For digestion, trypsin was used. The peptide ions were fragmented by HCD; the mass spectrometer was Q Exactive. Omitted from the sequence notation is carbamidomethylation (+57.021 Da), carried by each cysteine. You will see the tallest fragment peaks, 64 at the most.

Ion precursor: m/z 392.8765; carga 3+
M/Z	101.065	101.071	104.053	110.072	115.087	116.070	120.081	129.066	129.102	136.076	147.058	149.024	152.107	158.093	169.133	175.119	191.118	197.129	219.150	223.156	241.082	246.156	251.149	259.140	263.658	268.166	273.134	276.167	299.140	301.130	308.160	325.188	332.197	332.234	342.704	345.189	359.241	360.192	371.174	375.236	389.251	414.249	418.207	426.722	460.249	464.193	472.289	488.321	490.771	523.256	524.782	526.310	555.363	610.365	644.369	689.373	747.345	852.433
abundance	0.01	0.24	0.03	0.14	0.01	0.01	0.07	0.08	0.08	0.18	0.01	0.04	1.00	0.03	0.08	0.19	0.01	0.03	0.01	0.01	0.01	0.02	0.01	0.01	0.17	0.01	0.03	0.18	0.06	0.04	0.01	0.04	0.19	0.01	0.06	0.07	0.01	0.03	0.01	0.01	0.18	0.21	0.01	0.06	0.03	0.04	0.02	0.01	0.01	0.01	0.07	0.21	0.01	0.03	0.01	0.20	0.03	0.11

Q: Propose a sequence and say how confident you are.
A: GAK[Crotonyl]YYHITR
Est. probability: 0.99

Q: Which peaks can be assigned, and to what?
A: {"y1": 175.119, "y2": 276.167, "y3": 389.251, "y4": 526.310, "y4^2+": 263.658, "y5": 689.373, "y5^2+": 345.189, "y6": 852.433, "y6^2+": 426.722, "y7^2+": 524.782, "b2": 129.066, "b3": 325.188, "y1-NH3": 158.093, "y2-NH3": 259.140, "y6-NH3^2+": 418.207, "b3-NH3": 308.160, "a2": 101.071, "HI-CO internal": 223.156, "HI internal": 251.149, "AK[Crotonyl] internal": 268.166, "YH-CO internal": 273.134, "YH internal": 301.130, "K[Crotonyl]Y-CO internal": 332.197, "K[Crotonyl]Y internal": 360.192, "YYH internal": 464.193, "K[Crotonyl]YY internal": 523.256, "Imm-H": 110.072, "Imm-Y": 136.076}